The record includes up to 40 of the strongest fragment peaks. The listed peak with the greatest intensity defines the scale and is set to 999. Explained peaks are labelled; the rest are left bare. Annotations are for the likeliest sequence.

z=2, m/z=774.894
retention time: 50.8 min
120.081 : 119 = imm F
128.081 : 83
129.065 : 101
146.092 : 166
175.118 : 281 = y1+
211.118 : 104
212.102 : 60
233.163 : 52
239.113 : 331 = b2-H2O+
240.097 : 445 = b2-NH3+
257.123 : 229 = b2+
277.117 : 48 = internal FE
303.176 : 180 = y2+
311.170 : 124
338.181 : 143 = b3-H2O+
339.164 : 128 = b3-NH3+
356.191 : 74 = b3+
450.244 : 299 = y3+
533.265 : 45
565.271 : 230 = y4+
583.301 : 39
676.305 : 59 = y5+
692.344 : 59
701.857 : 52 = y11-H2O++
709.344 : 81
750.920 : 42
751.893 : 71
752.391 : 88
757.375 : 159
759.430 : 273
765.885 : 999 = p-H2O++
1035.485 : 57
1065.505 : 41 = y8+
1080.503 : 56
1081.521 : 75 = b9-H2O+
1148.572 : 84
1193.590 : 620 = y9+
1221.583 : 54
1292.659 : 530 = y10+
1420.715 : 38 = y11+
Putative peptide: QQVKIFEE[Dehydrated]DFQR
Reliability: moderate, 75%
Not ruled out: QQVKIFE[Dehydrated]EDFQR (very low, 15%)
Protein match: TNFAIP3-interacting protein 1 (TNIP1, Q15025)
Location: 464-475
Measured neutral mass: 1547.773 Da

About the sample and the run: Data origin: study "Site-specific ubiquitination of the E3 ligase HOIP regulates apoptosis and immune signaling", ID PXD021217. Source species: Homo sapiens. Conditions of this sample: strain: HEK293T; material: cells; extract: GST-linear TUBE pulldown, in-gel tryptic digest. The digestion used trypsin. Acquisition: HCD on Q Exactive.